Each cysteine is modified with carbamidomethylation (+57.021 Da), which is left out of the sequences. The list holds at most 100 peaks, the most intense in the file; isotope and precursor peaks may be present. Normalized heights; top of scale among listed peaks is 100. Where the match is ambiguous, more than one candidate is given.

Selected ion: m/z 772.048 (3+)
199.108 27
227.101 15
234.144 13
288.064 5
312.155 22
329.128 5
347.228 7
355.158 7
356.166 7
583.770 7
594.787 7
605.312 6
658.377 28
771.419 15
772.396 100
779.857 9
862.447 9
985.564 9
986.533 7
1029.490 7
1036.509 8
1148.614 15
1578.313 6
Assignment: PEQNANFLDHYLDVPVDLSK, 90%
Mods: none
Formula: C104H156N26O34
Theoretical neutral mass: 2313.1277 Da
Explained intensity: 44%
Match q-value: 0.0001
From protein: Lon protease homolog, mitochondrial (LONP1, P36776)
Protein's organism: Homo sapiens
Cleavage: one end was not made by the enzyme
Stretches of unproven order: P1-E2, N4-H10, L12-V14, P15-D17, S19-K20
Peak identities: 199.108 (a2) | 227.101 (b2) | 234.144 (y2) | 312.155 (internal DVP) | 347.228 (y3) | 355.158 (b3) | 583.770 (b10^2+) | 658.377 (y6) | 985.564 (y9) | 1148.614 (y10)

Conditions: The sample was obtained from Homo sapiens. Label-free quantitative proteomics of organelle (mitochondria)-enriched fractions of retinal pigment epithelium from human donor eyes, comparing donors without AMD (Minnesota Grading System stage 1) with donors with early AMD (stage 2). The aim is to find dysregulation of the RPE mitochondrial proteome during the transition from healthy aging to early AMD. Conditions of this sample: material: retinal pigment epithelium, organelle-enriched fraction; clinical group: no AMD (Minnesota Grading System stage 1). Cleaved with trypsin. Mass spectrometer used: Orbitrap Fusion Lumos.